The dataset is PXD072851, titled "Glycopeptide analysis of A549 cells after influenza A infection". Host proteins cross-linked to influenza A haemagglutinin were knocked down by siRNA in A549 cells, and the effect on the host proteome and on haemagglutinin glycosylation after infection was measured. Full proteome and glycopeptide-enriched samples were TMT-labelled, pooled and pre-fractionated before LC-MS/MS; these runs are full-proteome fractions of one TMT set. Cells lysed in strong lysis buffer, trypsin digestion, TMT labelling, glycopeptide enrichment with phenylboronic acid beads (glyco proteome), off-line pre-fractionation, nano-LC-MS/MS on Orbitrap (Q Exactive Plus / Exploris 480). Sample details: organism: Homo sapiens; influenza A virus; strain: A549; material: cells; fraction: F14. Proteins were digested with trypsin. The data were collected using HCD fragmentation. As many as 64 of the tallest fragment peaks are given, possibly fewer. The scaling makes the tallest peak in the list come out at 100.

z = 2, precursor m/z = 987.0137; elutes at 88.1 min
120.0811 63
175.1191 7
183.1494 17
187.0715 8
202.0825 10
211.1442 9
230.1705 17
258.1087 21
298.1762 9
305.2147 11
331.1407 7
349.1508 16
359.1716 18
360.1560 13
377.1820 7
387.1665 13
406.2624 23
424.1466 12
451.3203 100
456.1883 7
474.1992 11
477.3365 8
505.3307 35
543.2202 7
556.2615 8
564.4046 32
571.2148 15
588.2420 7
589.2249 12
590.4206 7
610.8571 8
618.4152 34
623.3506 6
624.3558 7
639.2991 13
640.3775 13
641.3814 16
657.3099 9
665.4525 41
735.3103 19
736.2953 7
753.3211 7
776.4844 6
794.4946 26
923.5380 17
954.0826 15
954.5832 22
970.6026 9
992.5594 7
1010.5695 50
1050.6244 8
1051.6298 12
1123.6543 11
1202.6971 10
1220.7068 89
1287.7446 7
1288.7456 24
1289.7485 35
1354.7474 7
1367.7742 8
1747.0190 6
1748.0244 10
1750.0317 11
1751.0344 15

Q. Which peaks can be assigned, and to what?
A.
451.3203,y1
564.4046,y2
665.4525,y3
794.4946,y4
923.5380,y5
1010.5695,y6
1123.6543,y7
1220.7068,y8
610.8571,y8++
1367.7742,y9
187.0715,b2
258.1087,b3
753.3211,b7
776.4844,y4-H2O
992.5594,y6-H2O
1202.6971,y8-H2O
387.1665,b4-H2O
474.1992,b5-H2O
588.2420,b6-H2O
589.2249,b6-NH3
735.3103,b7-H2O
736.2953,b7-NH3
183.1494,int PI-CO
202.0825,int SN
211.1442,int PI
298.1762,int PIS
331.1407,int FSN-H2O
349.1508,int FSN
359.1716,int NFP
556.2615,int PISEE
657.3099,int PISEET
120.0811,imm. F
305.2147,intact tag

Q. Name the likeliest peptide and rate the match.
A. EGAFSNFPISEETIK[+304.2071], 99%

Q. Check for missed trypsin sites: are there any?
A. There are none.

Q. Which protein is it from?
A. ATP-dependent RNA helicase DDX50 (DDX50, Q9BQ39, Homo sapiens), residues 136 to 150; it is shared, with other genes numbering 1.

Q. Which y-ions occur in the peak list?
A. y1, y2, y3, y4, y5, y6, y7, y8 and y9.